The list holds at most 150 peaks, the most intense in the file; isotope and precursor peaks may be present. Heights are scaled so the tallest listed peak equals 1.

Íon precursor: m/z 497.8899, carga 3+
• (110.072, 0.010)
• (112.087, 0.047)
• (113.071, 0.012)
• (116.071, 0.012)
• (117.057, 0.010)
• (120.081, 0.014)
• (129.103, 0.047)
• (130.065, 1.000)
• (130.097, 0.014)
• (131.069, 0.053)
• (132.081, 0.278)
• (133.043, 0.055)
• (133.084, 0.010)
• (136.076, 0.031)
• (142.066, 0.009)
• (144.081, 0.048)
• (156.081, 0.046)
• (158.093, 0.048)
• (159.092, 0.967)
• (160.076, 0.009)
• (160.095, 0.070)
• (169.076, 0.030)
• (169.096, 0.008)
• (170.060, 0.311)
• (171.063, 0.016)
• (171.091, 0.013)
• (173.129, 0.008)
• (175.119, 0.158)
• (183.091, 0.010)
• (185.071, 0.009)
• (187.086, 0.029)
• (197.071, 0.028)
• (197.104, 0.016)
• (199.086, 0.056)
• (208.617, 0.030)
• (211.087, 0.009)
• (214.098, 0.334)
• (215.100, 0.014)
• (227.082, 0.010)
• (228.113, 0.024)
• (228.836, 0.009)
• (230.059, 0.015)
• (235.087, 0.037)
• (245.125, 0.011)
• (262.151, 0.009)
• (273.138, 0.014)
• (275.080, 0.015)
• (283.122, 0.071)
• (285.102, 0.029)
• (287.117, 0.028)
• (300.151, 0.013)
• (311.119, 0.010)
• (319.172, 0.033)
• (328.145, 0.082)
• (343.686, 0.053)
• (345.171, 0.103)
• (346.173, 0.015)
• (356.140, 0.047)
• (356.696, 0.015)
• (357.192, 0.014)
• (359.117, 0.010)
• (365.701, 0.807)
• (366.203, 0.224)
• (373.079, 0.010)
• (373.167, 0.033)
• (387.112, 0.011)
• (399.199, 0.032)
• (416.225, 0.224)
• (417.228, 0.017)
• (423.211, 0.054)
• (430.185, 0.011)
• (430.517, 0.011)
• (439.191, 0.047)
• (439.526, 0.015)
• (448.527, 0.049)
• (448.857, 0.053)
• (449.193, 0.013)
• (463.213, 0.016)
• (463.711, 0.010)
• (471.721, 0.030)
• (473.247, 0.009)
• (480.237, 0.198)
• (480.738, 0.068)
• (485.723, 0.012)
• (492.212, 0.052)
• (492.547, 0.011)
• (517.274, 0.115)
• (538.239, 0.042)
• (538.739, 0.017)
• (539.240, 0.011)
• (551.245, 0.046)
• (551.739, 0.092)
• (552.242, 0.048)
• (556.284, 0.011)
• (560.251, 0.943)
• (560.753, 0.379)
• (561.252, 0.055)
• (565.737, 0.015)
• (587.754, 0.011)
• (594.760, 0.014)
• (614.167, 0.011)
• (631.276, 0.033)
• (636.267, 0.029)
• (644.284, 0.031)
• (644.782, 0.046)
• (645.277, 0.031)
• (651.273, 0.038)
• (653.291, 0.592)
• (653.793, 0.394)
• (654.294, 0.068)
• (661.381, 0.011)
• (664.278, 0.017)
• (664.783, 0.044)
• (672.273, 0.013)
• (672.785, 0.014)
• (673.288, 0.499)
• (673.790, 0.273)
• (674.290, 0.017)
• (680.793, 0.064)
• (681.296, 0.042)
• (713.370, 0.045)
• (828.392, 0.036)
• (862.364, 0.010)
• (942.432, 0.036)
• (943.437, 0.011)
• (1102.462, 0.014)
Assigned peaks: [(112.087, "R-NH3 immonium"), (133.043, "C(cam) immonium"), (158.093, "y1-NH3"), (159.092, "W immonium"), (160.095, "W immonium iso1"), (175.119, "y1"), (208.617, "y4(2+)"), (245.125, "y2-NH3"), (262.151, "y2"), (275.080, "int(C[+57.0215]N)"), (319.172, "y3"), (345.171, "a2"), (346.173, "a2 iso1"), (356.696, "y7-H2O(2+)"), (357.192, "y7-NH3(2+)"), (365.701, "y7(2+)"), (366.203, "y7(2+) iso1"), (373.167, "b2"), (399.199, "y4-NH3"), (416.225, "y4"), (417.228, "y4 iso1"), (423.211, "y8(2+)"), (471.721, "y9-NH3(2+)"), (480.237, "y9(2+)"), (480.738, "y9(2+) iso1"), (492.212, "p-NH3(3+)"), (492.547, "p-NH3(3+) iso1"), (517.274, "y5"), (551.245, "y10-H2O(2+)"), (551.739, "y10-NH3(2+)"), (552.242, "y10-NH3(2+) iso1"), (560.251, "y10(2+)"), (560.753, "y10(2+) iso1"), (561.252, "y10(2+) iso2"), (644.284, "y11-H2O(2+)"), (644.782, "y11-NH3(2+)"), (653.291, "y11(2+)"), (653.793, "y11(2+) iso1"), (654.294, "y11(2+) iso2"), (713.370, "y7-NH3"), (828.392, "y8-NH3"), (942.432, "y9-NH3"), (943.437, "y9-NH3 iso1"), (1102.462, "y10-NH3")]
Best hit: WWC[+57.0215]NDGRTPGSR (prob. 99%)
Modifications: carbamidomethylation on C3 | Theoretical neutral mass: 1490.6473 Da | Share of listed intensity explained: 58% | Backbone bonds with an ion: 10 of 11 | Measured neutral mass: 1490.648 Da

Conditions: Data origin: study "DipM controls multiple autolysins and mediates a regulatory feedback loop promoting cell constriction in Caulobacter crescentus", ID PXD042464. Origin (species): Caulobacter vibrioides. Recorded for this sample: strain: NA1000 derivative; material: cells; extract: anti-FLAG co-immunoprecipitation after formaldehyde crosslinking. The digest was prepared with trypsin. The mass spectrometer used was Q Exactive Plus, with HCD as the fragmentation method.